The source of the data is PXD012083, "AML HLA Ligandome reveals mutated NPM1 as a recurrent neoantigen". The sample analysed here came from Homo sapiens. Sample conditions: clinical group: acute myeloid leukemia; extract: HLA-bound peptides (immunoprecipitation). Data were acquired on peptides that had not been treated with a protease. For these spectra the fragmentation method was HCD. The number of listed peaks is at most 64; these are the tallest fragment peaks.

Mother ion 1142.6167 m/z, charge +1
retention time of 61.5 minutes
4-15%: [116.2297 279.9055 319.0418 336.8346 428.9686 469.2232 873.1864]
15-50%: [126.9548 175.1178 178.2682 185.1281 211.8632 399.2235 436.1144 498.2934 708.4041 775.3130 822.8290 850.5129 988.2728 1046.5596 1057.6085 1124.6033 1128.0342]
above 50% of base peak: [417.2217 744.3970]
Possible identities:
  AIVDVIDQNR: confident, 99%
Mods: none
Formula: C48H83N15O17
Precursor mass error: +0.3 ppm
Bonds covered: 5 of 9
Source protein: Large ribosomal subunit protein eL14 (RPL14, P50914)
Residues whose order the peaks leave open: A1-I2, V3-D4, I6-D7, Q8-N9
Assignments: 175.1178 y(1), 185.1281 b(2), 399.2235 b(4), 417.2217 y(3), 498.2934 b(5), 708.4041 b(7)-H2O, 744.3970 y(6), 1124.6033 precursor-H2O